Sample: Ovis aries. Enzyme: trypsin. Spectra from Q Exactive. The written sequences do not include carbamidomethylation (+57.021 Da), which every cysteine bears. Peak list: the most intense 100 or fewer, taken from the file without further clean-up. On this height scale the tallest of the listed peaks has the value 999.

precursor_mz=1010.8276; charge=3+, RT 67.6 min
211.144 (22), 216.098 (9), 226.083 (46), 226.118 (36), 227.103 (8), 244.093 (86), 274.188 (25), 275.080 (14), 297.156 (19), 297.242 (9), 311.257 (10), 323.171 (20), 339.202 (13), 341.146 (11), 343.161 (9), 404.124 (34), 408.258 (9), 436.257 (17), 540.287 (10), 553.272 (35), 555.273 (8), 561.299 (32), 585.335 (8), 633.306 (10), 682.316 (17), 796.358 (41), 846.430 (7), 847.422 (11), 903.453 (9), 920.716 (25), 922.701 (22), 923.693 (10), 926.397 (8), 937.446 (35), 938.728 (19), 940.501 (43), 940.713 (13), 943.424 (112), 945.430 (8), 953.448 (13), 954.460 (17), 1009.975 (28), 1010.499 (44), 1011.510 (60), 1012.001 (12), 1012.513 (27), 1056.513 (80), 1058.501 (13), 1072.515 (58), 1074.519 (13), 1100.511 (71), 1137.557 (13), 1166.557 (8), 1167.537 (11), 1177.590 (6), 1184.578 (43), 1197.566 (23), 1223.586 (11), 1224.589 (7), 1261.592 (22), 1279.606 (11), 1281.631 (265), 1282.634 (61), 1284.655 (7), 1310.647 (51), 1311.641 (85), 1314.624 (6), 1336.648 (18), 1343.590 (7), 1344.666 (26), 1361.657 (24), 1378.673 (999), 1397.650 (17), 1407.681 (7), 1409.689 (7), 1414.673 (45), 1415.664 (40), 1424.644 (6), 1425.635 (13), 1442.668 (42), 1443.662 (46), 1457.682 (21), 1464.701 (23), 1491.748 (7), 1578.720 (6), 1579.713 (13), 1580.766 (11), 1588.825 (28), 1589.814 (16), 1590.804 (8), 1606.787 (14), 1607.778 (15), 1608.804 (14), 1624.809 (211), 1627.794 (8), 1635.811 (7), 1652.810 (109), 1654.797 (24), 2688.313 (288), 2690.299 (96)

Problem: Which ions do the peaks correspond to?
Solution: 553.272 is y4 | 682.316 is y5 +E | 796.358 is y6 +N | 943.424 is y7 +F | 1056.513 is y8 +I | 1184.578 is y9 +Q | 1281.631 is y10 +P | 1378.673 is y11 +P | 1491.748 is y12 +L | 1588.825 is y13 +P | 2688.313 is y23 | 1344.666 is y23^2+ | 244.093 is b2 +EN | 343.161 is b3 +V | 953.448 is b8 | 1279.606 is b12 | 1442.668 is b13 +Y | 1652.810 is b15 +PL | 926.397 is y7-NH3 | 1166.557 is y9-H2O | 1167.537 is y9-NH3 | 1361.657 is y11-NH3 | 226.083 is b2-H2O | 1261.592 is b12-H2O | 1424.644 is b13-H2O | 1425.635 is b13-NH3 | 216.098 is a2 | 1414.673 is a13 | 1624.809 is a15 | 211.144 is int. PL | 226.118 is int. PQ | 227.103 is int. PE | 323.171 is int. PPQ | 339.202 is int. PQI | 341.146 is int. PEN | 436.257 is int. LPPQ | 1282.634 is y10 isotope | 1415.664 is a13 isotope | 1443.662 is b13 isotope

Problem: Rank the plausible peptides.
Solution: ENVPENNRPATGYPLPPQIFNESQYR
Posterior probability: 99%

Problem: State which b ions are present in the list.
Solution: b2, b3, b8, b12, b13 and b15.

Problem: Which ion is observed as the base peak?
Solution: Peak m/z 1378.673 -> y11: the last 11 residues (PPQIFNESQYR), charge 1+.

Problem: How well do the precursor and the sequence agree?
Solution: Theoretical m/z 1010.8283; mass error -0.7 ppm.